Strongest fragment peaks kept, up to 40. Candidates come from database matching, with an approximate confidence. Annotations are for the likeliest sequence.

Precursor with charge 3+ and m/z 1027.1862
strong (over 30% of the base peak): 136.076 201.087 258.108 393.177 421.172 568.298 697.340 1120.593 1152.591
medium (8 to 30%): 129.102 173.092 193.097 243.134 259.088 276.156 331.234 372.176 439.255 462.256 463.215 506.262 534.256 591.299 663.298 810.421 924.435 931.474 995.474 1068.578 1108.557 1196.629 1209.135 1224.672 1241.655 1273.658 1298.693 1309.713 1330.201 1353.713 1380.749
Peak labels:
129.102  y1-H2O
136.076  immonium Y
173.092  a2
201.087  b2
243.134  internal IE
258.108  b3
276.156  y2
393.177  a4
421.172  b4
462.256  y4
506.262  a5
534.256  b5
591.299  y5
663.298  b6
924.435  y8
931.474  y9-CH4SO
995.474  y9
1108.557  y10
1120.593  y21-CH4SO++
1152.591  y21++
1209.135  y22++
1241.655  y23-CH4SO++
1273.658  y23++
1330.201  y24++
Sequences that fit: {"AEGYIEIPSNLDRVETALIASM(ox)VESVEK": "90%"}
Calculated mass: 3078.5431 Da
Mass error: -2.1 ppm
Explained intensity: 70%
Bond coverage: 12 of 27
Order not fixed by the main ion series: A1-E2, P8-L18, S21-V23, S25-V26, E27-K28

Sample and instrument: Sample conditions: organism: Metallosphaera javensis; material: whole cells; treatment: none (host monoculture). For digestion, trypsin was used. Fragmentation by HCD; spectra measured on Orbitrap Exploris 480.